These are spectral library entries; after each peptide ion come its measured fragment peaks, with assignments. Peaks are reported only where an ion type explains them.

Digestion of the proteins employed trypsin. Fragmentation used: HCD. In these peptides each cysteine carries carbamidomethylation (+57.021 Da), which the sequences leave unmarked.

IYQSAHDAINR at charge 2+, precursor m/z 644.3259
883.441	999 (y8)
249.159	680 (a2)
497.741	659 (y9-NH3²⁺)
725.369	641 (y6)
587.784	615 (y10²⁺)
1011.491	527 (y9)
588.301	426 (y5)
136.076	413 (imm. Y)
497.246	357 (y9-H2O²⁺)
175.119	330 (y1)
101.071	309 (imm. Q)
796.401	275 (y7)
473.283	260 (y4)
277.156	240 (b2)
110.072	226 (imm. H)
994.464	164 (y9-NH3)
363.189	147 (y6²⁺)
292.130	145 (YQ internal)
1174.559	137 (y10)
P(correct): 0.99

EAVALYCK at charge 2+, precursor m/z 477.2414
136.075	999 (imm. Y)
147.112	742 (y1)
130.086	391 (y1-NH3)
129.102	378 (y1-H2O)
654.327	351 (y5)
470.205	323 (y3)
307.142	303 (y2)
282.144	183 (b3-H2O)
173.092	175 (a2)
583.288	173 (y4)
183.076	164 (b2-H2O)
201.087	156 (b2)
P(correct): 0.99

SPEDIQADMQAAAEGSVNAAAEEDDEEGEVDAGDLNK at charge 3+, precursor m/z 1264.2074
732.352	999 (y7)
617.325	650 (y6)
1017.476	542 (y10)
546.289	520 (y5)
831.418	471 (y8)
261.156	399 (y2)
1257.537	367 (b12)
1146.517	348 (y11)
629.276	346 (y12-H2O²⁺)
1505.605	280 (y14)
542.244	267 (b5)
1115.454	266 (b10)
856.362	261 (b8)
374.240	242 (y3)
1634.665	235 (y15)
1186.510	225 (b11)
1834.724	221 (y17)
670.300	218 (b6)
429.160	212 (b4)
1328.579	186 (b13)
741.337	176 (b7)
1390.589	165 (y13)
201.087	143 (AE internal)
1763.705	143 (y16)
147.113	136 (y1)
P(correct): 0.99